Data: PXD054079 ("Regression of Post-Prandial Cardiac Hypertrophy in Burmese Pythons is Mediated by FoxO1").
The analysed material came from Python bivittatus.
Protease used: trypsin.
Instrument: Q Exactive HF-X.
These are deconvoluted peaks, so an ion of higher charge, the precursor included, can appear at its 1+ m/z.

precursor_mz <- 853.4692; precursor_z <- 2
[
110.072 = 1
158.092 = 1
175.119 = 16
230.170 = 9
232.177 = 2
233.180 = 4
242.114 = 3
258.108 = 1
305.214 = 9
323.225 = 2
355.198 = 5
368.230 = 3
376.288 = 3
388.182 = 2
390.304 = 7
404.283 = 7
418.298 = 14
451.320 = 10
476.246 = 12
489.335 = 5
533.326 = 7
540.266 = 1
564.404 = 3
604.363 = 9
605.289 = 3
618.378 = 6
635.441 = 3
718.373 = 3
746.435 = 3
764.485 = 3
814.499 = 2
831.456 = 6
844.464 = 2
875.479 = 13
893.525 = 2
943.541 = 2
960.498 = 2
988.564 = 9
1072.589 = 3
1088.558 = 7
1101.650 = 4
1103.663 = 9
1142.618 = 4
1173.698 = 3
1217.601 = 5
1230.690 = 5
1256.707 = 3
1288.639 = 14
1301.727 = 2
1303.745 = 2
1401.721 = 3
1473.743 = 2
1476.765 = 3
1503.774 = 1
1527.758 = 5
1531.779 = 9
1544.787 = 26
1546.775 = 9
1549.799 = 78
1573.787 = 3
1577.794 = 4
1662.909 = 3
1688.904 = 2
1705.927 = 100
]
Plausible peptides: {"(tmtpro)-LAEQELLEATER": "99%"}
Modifications: a TMTpro tag on the N-terminus
Molecular formula: C67[13C]7H125N17[15N]2O26
Theoretical neutral mass: 1704.9219 Da
Precursor error: +1.2 ppm
Explained intensity: 49%
Bond coverage: 10 of 11
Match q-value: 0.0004
Protein's organism: Python bivittatus
Order not shown by the fragments: T10-E11
Assigned peaks:
* 158.09 = y1-NH3
* 175.12 = y1
* 305.21 = whole tag
* 388.18 = y3-NH3
* 390.30 = a1
* 418.30 = b1
* 476.25 = y4
* 489.34 = b2
* 605.29 = y5
* 618.38 = b3
* 718.37 = y6
* 746.44 = b4
* 831.46 = y7
* 844.46 = parent-H2O 2+
* 875.48 = b5
* 960.50 = y8
* 988.56 = b6
* 1088.56 = y9
* 1101.65 = b7
* 1217.60 = y10
* 1230.69 = b8
* 1288.64 = y11
* 1301.73 = b9
* 1705.93 = parent